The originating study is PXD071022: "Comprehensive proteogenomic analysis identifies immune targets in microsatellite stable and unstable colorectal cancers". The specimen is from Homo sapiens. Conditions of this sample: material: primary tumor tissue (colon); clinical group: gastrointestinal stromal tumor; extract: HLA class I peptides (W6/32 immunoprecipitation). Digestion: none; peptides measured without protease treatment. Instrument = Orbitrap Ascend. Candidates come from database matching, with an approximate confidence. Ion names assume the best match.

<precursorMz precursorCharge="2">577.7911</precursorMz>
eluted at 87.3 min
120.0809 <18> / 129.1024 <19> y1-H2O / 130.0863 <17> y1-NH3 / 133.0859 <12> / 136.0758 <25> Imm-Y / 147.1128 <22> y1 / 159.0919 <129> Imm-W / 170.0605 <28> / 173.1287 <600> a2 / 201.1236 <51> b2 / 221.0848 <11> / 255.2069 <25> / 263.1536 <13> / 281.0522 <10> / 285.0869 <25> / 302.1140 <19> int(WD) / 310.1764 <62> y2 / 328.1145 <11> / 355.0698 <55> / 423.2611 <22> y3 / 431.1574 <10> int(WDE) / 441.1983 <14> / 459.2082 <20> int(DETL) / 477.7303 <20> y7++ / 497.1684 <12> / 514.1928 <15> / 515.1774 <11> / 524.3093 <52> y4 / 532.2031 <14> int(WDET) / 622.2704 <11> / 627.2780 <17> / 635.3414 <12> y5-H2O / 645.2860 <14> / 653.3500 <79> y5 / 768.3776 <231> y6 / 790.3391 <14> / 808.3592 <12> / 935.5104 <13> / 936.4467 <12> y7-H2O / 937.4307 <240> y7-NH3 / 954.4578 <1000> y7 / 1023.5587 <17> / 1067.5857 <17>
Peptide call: SIWDETLYK
Posterior probability: 0.99
Runners-up: none close
Modified residues: none
Chemical formula: C54H79N11O17
Bond coverage: 7 of 8
Precursor neutral mass: 1153.568 Da
Order not shown by the fragments: S1-I2